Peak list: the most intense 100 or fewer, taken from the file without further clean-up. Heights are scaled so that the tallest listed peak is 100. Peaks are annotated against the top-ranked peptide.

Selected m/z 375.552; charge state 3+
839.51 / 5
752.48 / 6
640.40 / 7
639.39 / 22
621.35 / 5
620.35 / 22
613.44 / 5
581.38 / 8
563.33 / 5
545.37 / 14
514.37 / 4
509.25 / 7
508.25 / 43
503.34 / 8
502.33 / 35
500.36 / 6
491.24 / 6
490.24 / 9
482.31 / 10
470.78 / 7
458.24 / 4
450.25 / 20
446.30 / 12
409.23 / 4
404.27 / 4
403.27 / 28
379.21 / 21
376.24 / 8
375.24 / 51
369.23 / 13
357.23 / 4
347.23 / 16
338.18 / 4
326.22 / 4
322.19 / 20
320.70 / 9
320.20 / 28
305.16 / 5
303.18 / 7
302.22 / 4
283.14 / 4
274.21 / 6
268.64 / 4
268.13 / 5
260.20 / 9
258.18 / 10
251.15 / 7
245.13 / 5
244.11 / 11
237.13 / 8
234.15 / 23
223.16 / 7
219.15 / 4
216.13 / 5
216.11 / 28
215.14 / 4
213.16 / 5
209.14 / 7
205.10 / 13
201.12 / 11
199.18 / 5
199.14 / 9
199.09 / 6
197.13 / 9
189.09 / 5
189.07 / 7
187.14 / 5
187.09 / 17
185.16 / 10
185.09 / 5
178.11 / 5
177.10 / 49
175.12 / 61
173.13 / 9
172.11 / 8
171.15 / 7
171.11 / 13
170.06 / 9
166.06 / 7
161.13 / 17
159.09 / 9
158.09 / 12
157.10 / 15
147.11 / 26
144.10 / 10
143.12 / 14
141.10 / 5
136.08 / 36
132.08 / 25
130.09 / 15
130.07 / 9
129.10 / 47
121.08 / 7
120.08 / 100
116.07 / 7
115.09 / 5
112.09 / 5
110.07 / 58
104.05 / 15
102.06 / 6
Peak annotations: -
Leading candidate: unidentified

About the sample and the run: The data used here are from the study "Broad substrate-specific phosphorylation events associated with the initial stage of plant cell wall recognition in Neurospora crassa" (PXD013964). Biological source: Neurospora crassa. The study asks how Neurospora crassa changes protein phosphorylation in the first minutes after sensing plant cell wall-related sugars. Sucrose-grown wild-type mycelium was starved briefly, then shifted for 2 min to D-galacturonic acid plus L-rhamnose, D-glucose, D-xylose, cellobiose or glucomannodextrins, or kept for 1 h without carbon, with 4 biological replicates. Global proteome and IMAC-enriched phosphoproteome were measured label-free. Experimental condition: strain: FGSC 2489; genotype: wild type; medium: Vogel's salts, pre-grown on 2% sucrose; treatment: glucomannodextrins; dose: 2 mM; time: 2 minute. The protease used was trypsin. Note that the instrument was Q Exactive.